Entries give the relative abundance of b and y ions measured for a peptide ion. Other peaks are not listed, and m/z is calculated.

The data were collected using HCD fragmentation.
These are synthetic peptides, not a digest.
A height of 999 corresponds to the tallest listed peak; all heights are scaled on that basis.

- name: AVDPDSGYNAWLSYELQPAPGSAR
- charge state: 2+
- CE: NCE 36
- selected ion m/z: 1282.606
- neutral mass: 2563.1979
  175.119=79 y1+
  487.262=511 y5+
  638.320=84 y12++
  655.352=999 y7+
  783.411=221 y8+
  896.495=325 y9+
  1025.537=214 y10+
  1188.601=80 y11+
  1275.633=532 y12+
  1388.717=430 y13+
  1574.796=190 y14+
  1645.833=90 y15+
  1759.876=95 y16+
//

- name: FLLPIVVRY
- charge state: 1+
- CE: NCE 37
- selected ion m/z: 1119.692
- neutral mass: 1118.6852
  261.160=999 b2+
  338.182=126 y2+
  374.244=279 b3+
  437.251=105 y3+
  471.297=376 b4+
  536.319=76 y4+
  584.381=99 b5+
  683.449=81 b6+
  746.456=234 y6+
  859.540=57 y7+
  938.619=118 b8+
  972.624=38 y8+
//

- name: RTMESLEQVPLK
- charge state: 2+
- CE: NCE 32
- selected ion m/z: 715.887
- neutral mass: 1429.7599
  147.113=291 y1+
  258.156=7 b2+
  260.197=127 y2+
  357.250=999 y3+
  359.681=24 b6++
  389.197=9 b3+
  424.203=101 b7++
  456.318=58 y4+
  488.232=46 b8++
  518.239=52 b4+
  537.766=29 b9++
  584.377=20 y5+
  586.292=15 b10++
  605.271=56 b5+
  642.834=12 b11++
  713.419=10 y6+
  718.355=136 b6+
  826.503=5 y7+
  847.398=227 b7+
  913.535=13 y8+
  975.456=396 b8+
  1074.525=586 b9+
  1171.578=4 b10+
  1173.618=8 y10+
  1274.666=8 y11+
  1284.662=69 b11+
//

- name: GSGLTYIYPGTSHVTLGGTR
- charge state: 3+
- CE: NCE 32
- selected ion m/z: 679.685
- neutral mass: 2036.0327
  175.119=98 y1+
  202.082=45 b3+
  315.166=60 b4+
  390.210=79 y4+
  416.214=46 b5+
  420.738=46 y8++
  591.815=999 y12++
  604.341=179 y6+
  673.347=540 y13++
  703.410=97 y7+
  729.889=85 y14++
  811.420=82 y15++
  840.469=106 y8+
  881.444=34 b18++
  927.501=58 y9+
  1028.548=35 y10+
  1085.570=47 y11+
  1182.623=321 y12+
  1345.686=56 y13+
//